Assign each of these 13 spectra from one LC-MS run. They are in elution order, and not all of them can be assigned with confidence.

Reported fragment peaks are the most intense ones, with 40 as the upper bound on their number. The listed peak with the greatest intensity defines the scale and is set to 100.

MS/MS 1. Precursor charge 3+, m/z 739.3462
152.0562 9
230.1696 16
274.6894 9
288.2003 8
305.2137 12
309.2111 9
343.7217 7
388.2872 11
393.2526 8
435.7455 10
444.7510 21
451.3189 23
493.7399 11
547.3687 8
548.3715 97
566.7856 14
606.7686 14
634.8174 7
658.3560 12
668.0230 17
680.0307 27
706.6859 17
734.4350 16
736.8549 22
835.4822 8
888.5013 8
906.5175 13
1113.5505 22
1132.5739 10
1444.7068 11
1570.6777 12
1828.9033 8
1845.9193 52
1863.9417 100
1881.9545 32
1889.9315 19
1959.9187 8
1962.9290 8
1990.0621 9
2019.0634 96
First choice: (tmtpro)-RRS(ph)S(ph)DEDATGEPK(tmtpro) [very strong]
From protein: DNA-directed RNA polymerase III subunit RPC3 (Polr3c, Q9D483)
Interpreted peaks:
- 548.3715: y2+
- 451.3189: y1+
- 706.6859: precursor-H3PO4+++
- 734.4350: y4+
- 606.7686: b7-H3PO4++
- 906.5175: y6+
- 1570.6777: b11-H3PO4+
- 305.2137: cleaved tag
- 1132.5739: y8-H2O+
- 309.2111: b2++
- 274.6894: y2++
- 888.5013: y6-H2O+
- 835.4822: y5+
- 343.7217: b3-H3PO4++

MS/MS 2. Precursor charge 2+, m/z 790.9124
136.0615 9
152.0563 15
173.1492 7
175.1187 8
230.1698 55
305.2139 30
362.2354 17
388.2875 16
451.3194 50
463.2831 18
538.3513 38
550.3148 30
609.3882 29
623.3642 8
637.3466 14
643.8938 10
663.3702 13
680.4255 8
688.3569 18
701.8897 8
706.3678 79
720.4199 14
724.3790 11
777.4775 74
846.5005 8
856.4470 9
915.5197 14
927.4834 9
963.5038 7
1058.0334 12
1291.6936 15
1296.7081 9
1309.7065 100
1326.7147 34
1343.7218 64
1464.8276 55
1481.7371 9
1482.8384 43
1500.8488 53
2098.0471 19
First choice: (tmtpro)-GTSSS(ph)PAASK(tmtpro) [very strong]
From protein: E3 ubiquitin-protein ligase DTX3L (Dtx3l, Q3UIR3)
Interpreted peaks:
- 706.3678: b5-H3PO4+
- 777.4775: y5+
- 451.3194: y1+
- 538.3513: y2+
- 550.3148: b3+
- 305.2139: cleaved tag
- 609.3882: y3+
- 463.2831: b2+
- 362.2354: b1+
- 637.3466: b4+
- 680.4255: y4+
- 846.5005: y6-H3PO4+

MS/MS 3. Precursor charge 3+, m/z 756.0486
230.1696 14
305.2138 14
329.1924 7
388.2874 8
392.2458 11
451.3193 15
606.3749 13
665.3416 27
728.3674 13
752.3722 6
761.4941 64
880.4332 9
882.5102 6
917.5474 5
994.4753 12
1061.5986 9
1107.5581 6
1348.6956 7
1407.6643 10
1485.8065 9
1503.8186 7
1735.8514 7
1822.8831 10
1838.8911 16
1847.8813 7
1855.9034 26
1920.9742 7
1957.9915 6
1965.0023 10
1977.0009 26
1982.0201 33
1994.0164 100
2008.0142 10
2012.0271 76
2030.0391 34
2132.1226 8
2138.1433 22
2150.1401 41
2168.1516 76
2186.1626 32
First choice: (tmtpro)-STGDSQNLGSSS(ph)PGRK(tmtpro) [strong] / (tmtpro)-STGDSQNLGSS(ph)SPGRK(tmtpro) [very weak]
From protein: Growth arrest-specific protein 7 (Gas7, Q60780)
Interpreted peaks under the best match:
- 761.4941: y4+
- 665.3416: b4+
- 451.3193: y1+
- 305.2138: cleaved tag
- 994.4753: b7+
- 392.2458: b1+
- 1407.6643: b12-H3PO4+
- 1061.5986: y8-H3PO4+
- 880.4332: b6+
- 1503.8186: y12-H3PO4+
- 1107.5581: b8+
- 752.3722: b5+
- 917.5474: y6-H3PO4+

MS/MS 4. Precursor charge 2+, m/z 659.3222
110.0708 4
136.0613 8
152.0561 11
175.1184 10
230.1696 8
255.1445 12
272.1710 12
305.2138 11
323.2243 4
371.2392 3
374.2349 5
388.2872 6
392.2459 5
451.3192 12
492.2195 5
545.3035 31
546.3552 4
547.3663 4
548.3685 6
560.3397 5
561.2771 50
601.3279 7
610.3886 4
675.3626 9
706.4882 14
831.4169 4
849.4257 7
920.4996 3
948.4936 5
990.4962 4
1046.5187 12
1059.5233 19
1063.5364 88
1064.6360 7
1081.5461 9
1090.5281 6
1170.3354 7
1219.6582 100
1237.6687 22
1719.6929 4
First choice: (tmtpro)-SVS(ph)DSSVPR [strong] / (tmtpro)-S(ph)VSDSSVPR [very weak]
From protein: Bridge-like lipid transfer protein family member 1 (Bltp1, A2AAE1)
Interpreted peaks under the best match:
- 545.3035: y5+
- 255.1445: y2-NH3+
- 272.1710: y2+
- 305.2138: cleaved tag
- 175.1184: y1+
- 675.3626: b4-H3PO4+
- 849.4257: b6-H3PO4+
- 392.2459: b1+
- 948.4936: b7-H3PO4+
- 560.3397: b3-H3PO4+
- 371.2392: y3+

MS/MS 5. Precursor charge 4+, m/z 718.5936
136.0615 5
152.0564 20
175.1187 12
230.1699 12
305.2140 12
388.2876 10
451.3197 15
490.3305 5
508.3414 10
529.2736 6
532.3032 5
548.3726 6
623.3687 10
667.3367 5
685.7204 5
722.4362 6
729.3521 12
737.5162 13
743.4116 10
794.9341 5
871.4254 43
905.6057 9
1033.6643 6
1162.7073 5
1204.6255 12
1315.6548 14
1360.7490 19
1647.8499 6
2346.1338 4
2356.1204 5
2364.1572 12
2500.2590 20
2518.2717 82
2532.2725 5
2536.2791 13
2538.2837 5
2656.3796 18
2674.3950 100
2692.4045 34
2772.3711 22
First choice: (tmtpro)-S(ph)RSGS(ph)SQELDGK(tmtpro)PSASPQER [very weak] / (tmtpro)-S(ph)RSGSS(ph)QELDGK(tmtpro)PSASPQER [very weak] / (tmtpro)-S(ph)RS(ph)GSSQELDGK(tmtpro)PSASPQER [very weak] / (tmtpro)-SRSGS(ph)S(ph)QELDGK(tmtpro)PSASPQER [very weak]
Interpreted peaks under the best match:
- 871.4254: y8+
- 1360.7490: y10+
- 305.2140: cleaved tag
- 175.1187: y1+
- 529.2736: y4+
- 794.9341: y12++

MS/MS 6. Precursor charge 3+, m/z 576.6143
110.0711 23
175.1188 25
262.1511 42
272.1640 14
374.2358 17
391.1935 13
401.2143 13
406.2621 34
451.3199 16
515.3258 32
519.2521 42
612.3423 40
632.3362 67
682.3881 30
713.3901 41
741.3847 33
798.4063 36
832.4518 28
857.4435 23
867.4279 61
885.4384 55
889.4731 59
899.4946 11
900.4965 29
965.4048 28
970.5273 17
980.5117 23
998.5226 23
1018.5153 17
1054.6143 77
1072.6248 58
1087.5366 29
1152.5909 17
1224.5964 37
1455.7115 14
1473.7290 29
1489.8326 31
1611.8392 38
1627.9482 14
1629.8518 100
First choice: (tmtpro)-THS(ph)EGSLLQESR [very strong]
From protein: Regulator of G-protein signaling 3 (Rgs3, Q9DC04)
Interpreted peaks:
- 632.3362: y5+
- 889.4731: y8+
- 885.4384: b6-H3PO4+
- 262.1511: y2+
- 519.2521: y4+
- 612.3423: b3-H3PO4+
- 1224.5964: y11-H3PO4+
- 798.4063: b5-H3PO4+
- 406.2621: b1+
- 741.3847: b4-H3PO4+
- 515.3258: a2+
- 1087.5366: y10-H3PO4+
- 832.4518: y7+
- 965.4048: b6-H2O+
- 175.1188: y1+
- 110.0711: Imm-H
- 998.5226: b7-H3PO4+
- 1018.5153: y9+
- 272.1640: b2++
- 391.1935: y3+

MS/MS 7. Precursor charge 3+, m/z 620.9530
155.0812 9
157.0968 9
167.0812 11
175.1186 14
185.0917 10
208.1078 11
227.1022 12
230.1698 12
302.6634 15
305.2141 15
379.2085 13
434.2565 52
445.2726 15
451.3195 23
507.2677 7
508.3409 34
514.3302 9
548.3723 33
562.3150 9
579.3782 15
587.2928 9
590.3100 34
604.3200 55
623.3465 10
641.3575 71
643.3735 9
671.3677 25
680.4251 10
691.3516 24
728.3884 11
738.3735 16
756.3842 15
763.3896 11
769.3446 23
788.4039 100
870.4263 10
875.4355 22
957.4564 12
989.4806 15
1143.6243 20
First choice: (tmtpro)-ESSPS(ph)NSPSPQGFR [weak] / (tmtpro)-ESS(ph)PSNSPSPQGFR [weak] / (tmtpro)-ES(ph)SPSNSPSPQGFR [very weak]
From protein: Rab11 family-interacting protein 1 (Rab11fip1, Q9D620)
Interpreted peaks under the best match:
- 788.4039: y7+
- 604.3200: y5+
- 434.2565: b1+
- 590.3100: b3-H2O+
- 691.3516: y6+
- 875.4355: y8+
- 302.6634: y5++
- 989.4806: y9+
- 305.2141: cleaved tag
- 175.1186: y1+
- 379.2085: y3+
- 167.0812: int. SP-H2O
- 185.0917: int. SP
- 587.2928: y5-NH3+
- 157.0968: int. SP-CO
- 507.2677: y4+

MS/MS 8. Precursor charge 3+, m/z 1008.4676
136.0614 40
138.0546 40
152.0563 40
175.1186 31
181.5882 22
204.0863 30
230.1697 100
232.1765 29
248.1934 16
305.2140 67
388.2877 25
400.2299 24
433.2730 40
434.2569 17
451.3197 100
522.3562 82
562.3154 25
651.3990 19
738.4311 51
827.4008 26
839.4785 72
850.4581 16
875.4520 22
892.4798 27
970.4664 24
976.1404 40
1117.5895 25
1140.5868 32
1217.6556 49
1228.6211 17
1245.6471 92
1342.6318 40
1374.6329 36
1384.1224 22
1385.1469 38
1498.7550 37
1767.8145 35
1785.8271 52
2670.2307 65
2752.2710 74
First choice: (tmtpro)-QESSRPGAQPSS(ph)GDDWDTSEAK(tmtpro) [weak] / (tmtpro)-QESSRPGAQPS(ph)SGDDWDTSEAK(tmtpro) [weak]
From protein: General transcription factor 3C polypeptide 1 (Gtf3c1, Q8K284)
Interpreted peaks under the best match:
- 451.3197: y1+
- 1245.6471: b9+
- 522.3562: y2+
- 839.4785: y5+
- 305.2140: cleaved tag
- 1785.8271: b15-H3PO4+
- 738.4311: y4+
- 1217.6556: a9+
- 433.2730: b1+
- 1498.7550: b12-H3PO4+
- 1140.5868: y7+
- 892.4798: b5+
- 562.3154: b2+
- 1117.5895: b8+
- 875.4520: b5-NH3+
- 651.3990: y3+
- 1228.6211: b9-NH3+

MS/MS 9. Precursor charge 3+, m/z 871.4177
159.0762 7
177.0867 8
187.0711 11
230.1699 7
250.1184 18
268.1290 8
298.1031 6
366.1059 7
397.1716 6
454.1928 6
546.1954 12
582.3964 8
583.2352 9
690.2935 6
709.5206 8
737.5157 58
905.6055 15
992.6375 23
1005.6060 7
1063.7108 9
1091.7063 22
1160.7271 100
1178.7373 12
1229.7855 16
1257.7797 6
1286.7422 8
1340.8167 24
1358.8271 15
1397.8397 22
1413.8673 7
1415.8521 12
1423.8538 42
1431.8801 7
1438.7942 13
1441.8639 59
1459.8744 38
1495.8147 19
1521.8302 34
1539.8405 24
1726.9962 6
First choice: (tmtpro)-K(tmtpro)PASVS(ph)PTTPTS(ph)PTEGEAS [weak] / (tmtpro)-K(tmtpro)PASVSPTT(ph)PTS(ph)PTEGEAS [very weak] / (tmtpro)-K(tmtpro)PASVSPT(ph)TPTS(ph)PTEGEAS [very weak] / (tmtpro)-K(tmtpro)PASVS(ph)PTTPT(ph)SPTEGEAS [very weak]
From protein: Cytoplasmic dynein 1 light intermediate chain 1 (Dync1li1, Q8R1Q8)
Interpreted peaks under the best match:
- 1160.7271: b6-H3PO4+
- 737.5157: b1+
- 1459.8744: b9-H3PO4+
- 1539.8405: b9-H2O+
- 992.6375: b4+
- 1091.7063: b5+
- 1358.8271: b8-H3PO4+
- 905.6055: b3+
- 1438.7942: b8-H2O+
- 187.0711: int. EG
- 1063.7108: a5+
- 177.0867: y2+
- 709.5206: a1+
- 159.0762: y2-H2O+
- 366.1059: int. S(ph)PT
- 690.2935: y7+
- 1257.7797: b7-H3PO4+

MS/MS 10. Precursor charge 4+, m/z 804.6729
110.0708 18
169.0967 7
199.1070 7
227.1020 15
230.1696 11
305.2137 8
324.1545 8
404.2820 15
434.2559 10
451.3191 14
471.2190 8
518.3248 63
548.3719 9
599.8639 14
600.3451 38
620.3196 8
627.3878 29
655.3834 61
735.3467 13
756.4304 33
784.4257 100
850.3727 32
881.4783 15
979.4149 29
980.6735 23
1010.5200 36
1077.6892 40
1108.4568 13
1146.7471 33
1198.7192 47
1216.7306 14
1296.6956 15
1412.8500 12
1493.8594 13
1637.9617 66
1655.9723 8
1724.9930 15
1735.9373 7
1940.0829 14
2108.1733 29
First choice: (tmtpro)-VNHEPEPASGASPGATIPK(tmtpro)S(ph)PSQLR [very strong]
From protein: Myc box-dependent-interacting protein 1 (Bin1, O08539)
Interpreted peaks:
- 784.4257: b4+
- 1637.9617: y13-H3PO4+
- 518.3248: b2+
- 655.3834: b3+
- 1198.7192: y8-H3PO4+
- 600.3451: y5+
- 1010.5200: b6+
- 756.4304: a4+
- 2108.1733: y19-H3PO4+
- 627.3878: a3+
- 110.0708: Imm-H
- 227.1020: int. EP
- 1296.6956: y8+
- 404.2820: b1+
- 1724.9930: y14-H3PO4+
- 881.4783: b5+
- 1940.0829: y17-H3PO4+
- 599.8639: y8-H3PO4++
- 1412.8500: y10-H3PO4+
- 305.2137: cleaved tag
- 471.2190: int. PASGAS
- 324.1545: int. PEP
- 1735.9373: y13+
- 169.0967: int. PA
- 199.1070: int. EP-CO

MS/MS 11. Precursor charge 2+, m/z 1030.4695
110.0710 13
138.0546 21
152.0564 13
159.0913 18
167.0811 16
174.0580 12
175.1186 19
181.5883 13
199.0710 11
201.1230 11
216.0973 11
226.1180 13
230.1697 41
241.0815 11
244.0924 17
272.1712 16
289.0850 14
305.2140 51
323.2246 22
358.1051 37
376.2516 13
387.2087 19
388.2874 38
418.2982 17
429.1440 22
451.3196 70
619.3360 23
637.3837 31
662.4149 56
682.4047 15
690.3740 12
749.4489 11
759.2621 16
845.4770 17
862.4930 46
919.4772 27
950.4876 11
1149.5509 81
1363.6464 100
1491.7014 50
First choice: (ac)-MDSASQDINLNS(ph)PNK(tmtpro) [weak] / (ac)-MDS(ph)ASQDINLNSPNK(tmtpro) [very weak] / (ac)-MDSAS(ph)QDINLNSPNK(tmtpro) [very weak]
From protein: Tumor protein D54 (Tpd52l2, Q9CYZ2)
Interpreted peaks under the best match:
- 451.3196: y1+
- 662.4149: y3+
- 305.2140: cleaved tag
- 358.1051: b3-H2O+
- 429.1440: b4-H2O+
- 845.4770: y5-H3PO4+
- 759.2621: b7-H2O+
- 289.0850: b2+
- 174.0580: b1+

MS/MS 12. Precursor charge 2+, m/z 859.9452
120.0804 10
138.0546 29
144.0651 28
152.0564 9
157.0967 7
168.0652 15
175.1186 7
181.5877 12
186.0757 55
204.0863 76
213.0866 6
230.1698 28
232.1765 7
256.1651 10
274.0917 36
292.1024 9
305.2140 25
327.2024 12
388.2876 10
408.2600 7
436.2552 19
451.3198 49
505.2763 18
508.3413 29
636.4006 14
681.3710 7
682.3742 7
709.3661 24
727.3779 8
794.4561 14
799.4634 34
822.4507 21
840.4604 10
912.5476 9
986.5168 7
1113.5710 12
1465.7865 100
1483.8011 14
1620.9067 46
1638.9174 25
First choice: (tmtpro)-MS(ph)GFIYQGK(tmtpro) [very strong]
From protein: Rho guanine nucleotide exchange factor 7 (Arhgef7, Q9ES28)
Interpreted peaks:
- 451.3198: y1+
- 799.4634: y4+
- 508.3413: y2+
- 305.2140: cleaved tag
- 709.3661: b4-H3PO4+
- 822.4507: b5-H3PO4+
- 436.2552: b1+
- 505.2763: b2-H3PO4+
- 636.4006: y3+
- 1113.5710: b7-H3PO4+
- 120.0804: Imm-F
- 912.5476: y5+
- 408.2600: a1+

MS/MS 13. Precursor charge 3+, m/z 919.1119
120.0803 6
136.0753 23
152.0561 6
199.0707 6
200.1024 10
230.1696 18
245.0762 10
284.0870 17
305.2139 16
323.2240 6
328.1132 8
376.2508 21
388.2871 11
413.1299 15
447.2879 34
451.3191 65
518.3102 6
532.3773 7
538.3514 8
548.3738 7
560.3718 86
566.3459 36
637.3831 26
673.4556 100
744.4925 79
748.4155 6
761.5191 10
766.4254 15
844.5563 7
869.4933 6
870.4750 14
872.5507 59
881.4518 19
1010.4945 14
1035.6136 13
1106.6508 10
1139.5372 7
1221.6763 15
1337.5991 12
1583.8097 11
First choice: (tmtpro)-AALLAQYADVT(ph)DEEDEADK(tmtpro) [very strong]
From protein: Coiled-coil domain-containing protein 43 (Ccdc43, Q9CR29)
Interpreted peaks:
- 673.4556: b4+
- 560.3718: b3+
- 744.4925: b5+
- 451.3191: y1+
- 872.5507: b6+
- 566.3459: y2+
- 447.2879: b2+
- 637.3831: y3+
- 136.0753: Imm-Y
- 376.2508: b1+
- 881.4518: y5+
- 305.2139: cleaved tag
- 766.4254: y4+
- 1221.6763: b9+
- 1010.4945: y6+
- 1035.6136: b7+
- 1337.5991: y9-H3PO4+
- 1106.6508: b8+
- 200.1024: int. AQ
- 245.0762: int. DE
- 532.3773: a3+
- 844.5563: a6+
- 1139.5372: y7+
- 748.4155: y4-H2O+

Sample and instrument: The sample was sourced from Mus musculus. Recorded for this sample: material: chondrocytes; extract: phosphopeptide enriched (Fe-NTA); fraction: 08. Proteins were cut into peptides with trypsin. Instrument: Orbitrap Fusion Lumos.